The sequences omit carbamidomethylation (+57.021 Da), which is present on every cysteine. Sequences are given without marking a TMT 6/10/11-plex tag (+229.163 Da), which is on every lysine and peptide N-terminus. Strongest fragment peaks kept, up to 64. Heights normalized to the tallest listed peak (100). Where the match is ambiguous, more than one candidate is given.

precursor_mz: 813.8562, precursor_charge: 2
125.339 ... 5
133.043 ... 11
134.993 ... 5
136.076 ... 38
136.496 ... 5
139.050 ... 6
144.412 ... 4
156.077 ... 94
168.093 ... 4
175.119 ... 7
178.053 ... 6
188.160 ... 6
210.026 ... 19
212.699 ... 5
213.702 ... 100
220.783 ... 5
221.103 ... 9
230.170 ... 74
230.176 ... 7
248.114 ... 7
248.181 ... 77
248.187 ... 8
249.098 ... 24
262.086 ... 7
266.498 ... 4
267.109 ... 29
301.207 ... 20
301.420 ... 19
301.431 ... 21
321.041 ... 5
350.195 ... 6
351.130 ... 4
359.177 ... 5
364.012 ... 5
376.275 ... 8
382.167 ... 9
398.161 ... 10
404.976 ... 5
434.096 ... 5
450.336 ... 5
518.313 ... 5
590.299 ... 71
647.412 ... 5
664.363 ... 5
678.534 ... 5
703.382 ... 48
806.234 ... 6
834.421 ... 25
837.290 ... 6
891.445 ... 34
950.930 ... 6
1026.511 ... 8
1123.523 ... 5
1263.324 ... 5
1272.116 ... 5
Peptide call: ASSDLMGYCEQH
Certainty: 0.99
Modified residues: only the fixed ones
Cleavages seen: 6 of 11
Protein: Guanine nucleotide-binding protein G(I)/G(S)/G(O) subunit gamma-7 (Gng7, Q61016)
Protein's organism: Mus musculus
Measured neutral mass: 1625.698 Da
Cleavage: one end was not made by the enzyme
Peak labels: 156.077 y1+, 230.170 intact tag, 590.299 b4+, 703.382 b5+, 136.076 imm. Y, 891.445 b7+, 267.109 y2-NH3+, 834.421 b6+, 301.207 b1+, 133.043 imm. C(cam)

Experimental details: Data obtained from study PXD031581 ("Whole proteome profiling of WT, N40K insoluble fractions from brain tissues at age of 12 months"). Sample origin: Mus musculus. The sample: run type: fraction series; material: hippocampus; time: 12 months of age; extract: RIPA-insoluble fraction (8 M urea, 2% SDS); tmt mix: wild type and N40K transgenic; fraction: 29. Protein cleavage by trypsin. The peptide ions were fragmented by HCD; the mass spectrometer was Q Exactive HF.